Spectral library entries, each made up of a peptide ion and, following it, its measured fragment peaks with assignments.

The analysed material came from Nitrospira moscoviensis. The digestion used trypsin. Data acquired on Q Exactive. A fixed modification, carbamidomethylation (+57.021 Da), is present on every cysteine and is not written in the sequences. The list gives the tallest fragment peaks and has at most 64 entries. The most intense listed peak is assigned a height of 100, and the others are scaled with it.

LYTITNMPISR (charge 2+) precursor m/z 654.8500
(101.071 11)
(102.055 8)
(104.053 11) imm M
(110.071 19)
(119.081 8)
(120.080 97)
(129.102 77)
(130.065 10)
(130.086 8)
(136.075 100) imm Y
(141.066 5)
(147.112 9)
(159.091 31)
(169.060 7)
(169.133 12)
(170.059 6)
(171.112 5)
(175.118 30) y1
(183.149 9) int(PI-CO)
(186.088 15)
(187.143 39) int(TI-CO)
(197.128 6) int(TI-H2O)
(198.122 8)
(211.143 8) int(PI)
(215.138 11) int(TI)
(216.097 6) int(TN)
(216.133 18)
(226.117 8)
(227.174 5)
(230.112 14)
(232.140 6)
(237.122 7) int(YT-CO)
(244.164 11)
(247.107 9) int(YT-H2O)
(249.123 35)
(249.158 75) a2
(265.117 10) int(YT)
(277.117 14)
(277.153 39) b2
(282.180 11)
(329.180 6) int(ITN)
(334.176 6)
(359.135 9)
(360.190 35) b3-H2O
(378.201 18) b3
(455.257 14) y4-NH3
(472.286 46) y4
(473.280 14)
(574.328 8)
(603.326 17) y5
(675.374 8)
(717.371 25) y6
(738.855 7)
(754.417 7)
(772.427 81)
(774.409 11)
(818.414 85) y7
(820.402 6)
(931.495 28) y8
(987.534 12)
(988.520 7)
(1032.543 54) y9
(1179.569 5)
(1195.593 6) y10
Reliability: very strong

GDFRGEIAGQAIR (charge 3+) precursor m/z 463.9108
(101.071 15) imm Q
(104.053 8)
(110.071 6)
(120.080 100) imm F
(127.050 4)
(129.065 6)
(129.102 13)
(130.086 8)
(136.075 16)
(147.043 3)
(147.112 9)
(157.133 27)
(158.092 3) y1-NH3
(167.054 6)
(175.118 33) y1
(183.113 4)
(185.127 10)
(185.164 5)
(186.087 6)
(200.138 8)
(204.133 6)
(223.062 12)
(225.042 4)
(227.102 4)
(233.091 4)
(233.164 32)
(250.117 12)
(257.123 6) int(AGQ)
(271.175 4) y2-NH3
(274.187 6)
(288.201 6) y2
(313.185 3) int(QAI)
(359.027 19)
(359.239 13) y3
(360.027 35)
(361.024 24)
(363.216 12)
(371.237 8)
(374.193 11)
(387.270 4)
(429.088 7)
(430.088 7)
(431.085 8)
(462.243 4)
(470.270 4) y4-NH3
(486.263 5)
(487.293 4) y4
(490.238 13) int(FRGE)
(516.310 9)
(521.303 4)
(527.291 3) y5-NH3
(544.317 30) y5
(550.260 5)
(601.291 34)
(615.366 24)
(634.294 9) a6
(662.285 22) b6
(665.289 21)
(667.285 4)
(714.370 9)
(726.406 4)
(743.436 17)
(775.364 6) b7
(778.367 5)
Reliability: very strong

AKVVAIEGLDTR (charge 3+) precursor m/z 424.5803
(91.054 7)
(101.071 9)
(102.055 47) imm E
(104.053 6)
(107.049 6)
(110.071 13)
(112.087 12) imm R-NH3
(115.087 10)
(116.070 9)
(120.080 44)
(129.102 40)
(130.065 17)
(130.086 12)
(134.993 10)
(136.075 100)
(143.118 25)
(147.112 16)
(157.097 10)
(157.133 13)
(158.092 8) y1-NH3
(159.090 6)
(166.087 7)
(171.112 14)
(173.128 22)
(174.930 6)
(175.118 59) y1
(175.779 7)
(183.112 17) b2-NH3
(187.143 8)
(199.144 7)
(199.180 7)
(200.140 7) b2
(201.123 38)
(209.053 8)
(221.128 18)
(222.033 7)
(223.106 9)
(228.135 7)
(229.155 6)
(232.139 8)
(270.181 8) int(VVA)
(276.165 93) y2
(301.035 8)
(305.988 9)
(312.177 10)
(327.201 9)
(337.122 9)
(345.223 15)
(371.200 9)
(373.177 6) y3-H2O
(391.192 24) y3
(413.202 9)
(426.269 13)
(458.303 7)
(469.312 22) b5
(470.372 12)
(475.639 7)
(561.296 31) y5
(621.371 13)
(659.381 11)
(690.335 13) y6
(713.333 11)
(836.213 9)
(972.523 9)
Reliability: very strong

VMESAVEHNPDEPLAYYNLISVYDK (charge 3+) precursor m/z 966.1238
(203.120 100) a2
(207.112 10)
(211.143 52) int(PL)
(213.087 22) int(PD)
(226.116 11)
(227.101 14) int(EP)
(228.133 11) int(NL)
(231.115 42) b2
(233.092 10)
(252.109 15) int(HN)
(258.145 12) int(SAV)
(261.089 23) int(ME)
(262.139 49) y2
(278.112 21) int(YN)
(282.180 60) int(PLA)
(299.137 16)
(306.159 26) y5^2
(341.219 12) int(NLI)
(342.129 15) int(PDE)
(360.156 12) b3
(369.177 11)
(381.152 18) int(EHN)
(391.197 21) int(YNL)
(407.194 13) y3-H2O
(425.200 80) y3
(439.183 12) int(PDEP)
(441.177 24) int(YYN)
(459.258 12)
(464.188 10) int(HNPD)
(480.222 10)
(518.228 13) b5
(524.268 32) y4
(554.260 15) int(YYNL)
(593.231 19)
(605.267 16) b11^2
(611.302 91) y5
(625.296 18)
(638.289 18)
(653.295 11)
(705.329 11)
(718.818 10)
(721.350 10)
(724.384 52) y6
(725.401 14)
(767.335 21)
(804.395 15)
(805.411 10)
(835.427 13) y14-H2O^2
(837.464 13) y7
(850.378 14)
(883.394 17) b8
(951.519 39) y8
(979.404 39)
(997.435 59) b9
(1076.488 17) b10-H2O
(1108.456 17)
(1114.573 45) y9
(1209.515 23) b11
(1277.649 38) y10
(1278.639 40)
(1322.547 10)
(1338.557 67) b12
(1348.669 35) y11
(1559.826 10)
Reliability: very strong